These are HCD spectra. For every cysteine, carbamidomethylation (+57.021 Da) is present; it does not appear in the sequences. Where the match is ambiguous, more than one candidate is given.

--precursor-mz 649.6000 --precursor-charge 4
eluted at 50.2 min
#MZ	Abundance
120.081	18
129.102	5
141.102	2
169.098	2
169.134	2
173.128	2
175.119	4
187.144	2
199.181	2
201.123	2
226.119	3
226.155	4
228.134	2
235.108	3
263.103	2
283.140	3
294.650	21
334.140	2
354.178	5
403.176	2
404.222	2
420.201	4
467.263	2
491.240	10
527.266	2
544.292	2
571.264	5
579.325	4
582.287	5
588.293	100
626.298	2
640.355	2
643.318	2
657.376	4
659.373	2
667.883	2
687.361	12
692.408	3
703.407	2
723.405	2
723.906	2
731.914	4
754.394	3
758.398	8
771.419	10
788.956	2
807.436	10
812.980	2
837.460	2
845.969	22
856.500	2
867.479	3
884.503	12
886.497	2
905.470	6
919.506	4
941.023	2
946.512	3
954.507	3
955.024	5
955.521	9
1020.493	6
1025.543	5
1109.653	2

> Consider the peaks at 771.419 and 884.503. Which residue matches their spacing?
Measured gap 113.084 versus residue mass 113.084: a match to leucine or isoleucine (L/I).

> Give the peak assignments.
175.119: y(1) +R
420.201: y(3) +NM
491.240: y(4) +A
588.293: y(5) +P
294.650: y(5)^2
687.361: y(6) +V
758.398: y(7) +A
905.470: y(8) +F
1020.493: y(9) +D
544.292: b(5)
657.376: b(6) +L
771.419: b(7) +N
884.503: b(8) +L
1109.653: b(10) +PK
667.883: b(12)^2 +PQ
731.914: b(13)^2 +Q
845.969: b(15)^2 +ID
919.506: b(16)^2 +F
955.024: b(17)^2 +A
403.176: y(3)-NH3
571.264: y(5)-NH3
527.266: b(5)-NH3
640.355: b(6)-NH3
754.394: b(7)-NH3
867.479: b(8)-NH3
659.373: b(12)-NH3^2
723.405: b(13)-NH3^2
837.460: b(15)-NH3^2
946.512: b(17)-NH3^2
141.102: int PA-CO
169.098: int PA
226.119: int PQ
226.155: int PK
228.134: int NL
235.108: int DF-CO
263.103: int DF
283.140: int PAN
334.140: int DFA
354.178: int PQQ
467.263: int PQQI
579.325: int PKPQQ
582.287: int PQQID
692.408: int PKPQQI
120.081: imm F
723.906: b(13)-NH3^2 isotope
955.521: b(17)^2 isotope

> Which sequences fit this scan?
KIMGNLNLPKPQQIDFAVPANMR (0.90)

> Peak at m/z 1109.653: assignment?
The peak at m/z 1109.653 comes from b(10), that is, the first 10 residues (KIMGNLNLPK), charge 1+.